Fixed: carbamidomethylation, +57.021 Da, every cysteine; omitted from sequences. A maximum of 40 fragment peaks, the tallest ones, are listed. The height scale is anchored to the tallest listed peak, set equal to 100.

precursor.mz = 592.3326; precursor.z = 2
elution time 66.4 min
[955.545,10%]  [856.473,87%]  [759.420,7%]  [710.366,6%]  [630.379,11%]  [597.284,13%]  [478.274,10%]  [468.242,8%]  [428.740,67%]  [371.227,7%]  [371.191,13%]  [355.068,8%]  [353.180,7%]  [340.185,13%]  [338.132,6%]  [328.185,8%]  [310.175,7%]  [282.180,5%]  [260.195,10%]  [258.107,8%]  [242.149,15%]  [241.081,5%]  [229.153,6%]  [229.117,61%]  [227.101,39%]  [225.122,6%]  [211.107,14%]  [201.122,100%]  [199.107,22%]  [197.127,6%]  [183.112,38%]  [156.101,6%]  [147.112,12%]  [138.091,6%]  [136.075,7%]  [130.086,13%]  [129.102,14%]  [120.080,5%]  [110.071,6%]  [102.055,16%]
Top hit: EVVPELQEIK, secure
Formula: C53H90N12O18 | Calculated monoisotopic mass: 1182.6496 Da | Bond coverage: 6 of 9 | From protein: Uncharacterized protein (Bm17550, A0A4E9FGQ4) | Species: Brugia malayi | Order not fixed by the main ion series: E1-V2, L6-E8
Annotated peaks:
[955.545,10%](y8)  [856.473,87%](y7)  [759.420,7%](y6)  [710.366,6%](internal PELQEI)  [630.379,11%](y5)  [597.284,13%](internal PELQE)  [478.274,10%](y8++)  [468.242,8%](internal PELQ)  [428.740,67%](y7++)  [371.227,7%](y3-H2O)  [371.191,13%](internal ELQ)  [355.068,8%](unknown)  [353.180,7%](internal ELQ-H2O)  [340.185,13%](internal PEL)  [338.132,6%](unknown)  [328.185,8%](b3)  [310.175,7%](b3-H2O)  [282.180,5%](unknown)  [260.195,10%](y2)  [258.107,8%](internal QE)  [242.149,15%](internal LQ)  [241.081,5%](unknown)  [229.153,6%](unknown)  [229.117,61%](b2)  [227.101,39%](internal PE)  [225.122,6%](unknown)  [211.107,14%](b2-H2O)  [201.122,100%](a2)  [199.107,22%](internal PE-CO)  [197.127,6%](internal VP)  [183.112,38%](unknown)  [156.101,6%](unknown)  [147.112,12%](y1)  [138.091,6%](unknown)  [136.075,7%](unknown)  [130.086,13%](y1-NH3)  [129.102,14%](y1-H2O)  [120.080,5%](unknown)  [110.071,6%](unknown)  [102.055,16%](a1)

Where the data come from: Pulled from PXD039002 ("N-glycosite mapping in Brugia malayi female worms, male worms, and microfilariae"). Material from Brugia malayi was analysed. Protein digestion was performed with trypsin. Instrument: Q Exactive; fragmentation: HCD.